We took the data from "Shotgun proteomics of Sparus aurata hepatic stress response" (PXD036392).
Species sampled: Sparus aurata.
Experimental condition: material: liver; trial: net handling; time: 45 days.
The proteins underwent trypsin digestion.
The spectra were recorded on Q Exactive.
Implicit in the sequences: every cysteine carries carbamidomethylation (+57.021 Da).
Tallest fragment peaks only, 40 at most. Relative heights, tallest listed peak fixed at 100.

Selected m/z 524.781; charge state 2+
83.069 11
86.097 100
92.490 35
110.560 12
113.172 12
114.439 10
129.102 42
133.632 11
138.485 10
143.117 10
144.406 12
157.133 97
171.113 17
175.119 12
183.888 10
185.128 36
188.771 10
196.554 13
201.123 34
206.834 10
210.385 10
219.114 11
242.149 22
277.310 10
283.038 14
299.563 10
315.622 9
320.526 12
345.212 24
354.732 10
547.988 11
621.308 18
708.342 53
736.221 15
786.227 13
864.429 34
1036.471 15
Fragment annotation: 175.119 -> y1, 621.308 -> y5, 708.342 -> y6, 864.429 -> y8, 185.128 -> b2, 242.149 -> b3, 157.133 -> a2, 143.117 -> internal LG-CO, 171.113 -> internal LG, 86.097 -> L/I immonium
Shortlist: {"ALGVSNFNAR": 0.99}
Chemical formula: C45H73N15O14; Monoisotopic mass: 1047.5461 Da; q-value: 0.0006; Precursor neutral mass: 1047.547 Da; Order not fixed by the main ion series: A1-L2, N6-A9